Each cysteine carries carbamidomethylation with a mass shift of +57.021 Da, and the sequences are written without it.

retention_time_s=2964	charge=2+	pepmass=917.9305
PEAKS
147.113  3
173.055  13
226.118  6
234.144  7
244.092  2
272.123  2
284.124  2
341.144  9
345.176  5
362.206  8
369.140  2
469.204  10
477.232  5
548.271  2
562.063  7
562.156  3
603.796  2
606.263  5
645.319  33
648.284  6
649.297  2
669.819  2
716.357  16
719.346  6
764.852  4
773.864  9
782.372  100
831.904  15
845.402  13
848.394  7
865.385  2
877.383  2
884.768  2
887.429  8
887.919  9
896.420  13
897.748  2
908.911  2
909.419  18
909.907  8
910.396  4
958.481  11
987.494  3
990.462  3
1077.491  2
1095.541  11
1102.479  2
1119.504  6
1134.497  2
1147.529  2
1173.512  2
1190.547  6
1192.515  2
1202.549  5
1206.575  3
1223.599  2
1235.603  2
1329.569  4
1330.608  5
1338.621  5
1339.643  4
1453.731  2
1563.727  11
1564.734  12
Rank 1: (carb)-EVPQDQHLEAPADQSK
Probability: 99%
Mods: carbamylation on the N-terminus
Formula: C76H119N23O30
Precursor mass error: -1.6 ppm
Share of listed intensity explained: 77%
Protein match: Small ribosomal subunit protein mS23 (MRPS23, Q9Y3D9)
Species: Homo sapiens
Residues the ladder does not order: P3-Q4
Identified fragments:
* 147.113 = y(1)
* 173.055 = b(1)
* 226.118 = internal PQ
* 234.144 = y(2)
* 244.092 = internal QD
* 272.123 = b(2)
* 284.124 = internal PAD
* 341.144 = internal PQD
* 345.176 = y(3)-NH3
* 362.206 = y(3)
* 469.204 = internal PQDQ
* 477.232 = y(4)
* 548.271 = y(5)
* 603.796 = y(11)-NH3^2
* 606.263 = internal PQDQH
* 645.319 = y(6)
* 669.819 = y(12)^2
* 716.357 = y(7)
* 719.346 = internal PQDQHL
* 773.864 = y(14)-NH3^2
* 782.372 = y(14)^2
* 831.904 = y(15)^2
* 845.402 = y(8)
* 877.383 = b(7)
* 909.419 = parent-NH3^2
* 958.481 = y(9)
* 990.462 = b(8)
* 1095.541 = y(10)
* 1102.479 = b(9)-NH3
* 1119.504 = b(9)
* 1173.512 = b(10)-NH3
* 1190.547 = b(10)
* 1206.575 = y(11)-NH3
* 1223.599 = y(11)
* 1338.621 = y(12)
* 1563.727 = y(14)
* 1564.734 = y(14) isotope

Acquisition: The sample was prepared from Homo sapiens. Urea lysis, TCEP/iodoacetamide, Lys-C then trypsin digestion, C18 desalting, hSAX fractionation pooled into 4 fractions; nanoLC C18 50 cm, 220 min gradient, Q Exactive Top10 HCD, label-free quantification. The sample: strain: NB4; material: cells; medium: RPMI-1640; method: label-free nanoLC-MS/MS, Q Exactive, Top10 HCD. Proteolysis was carried out with trypsin. Method used for fragmentation: HCD.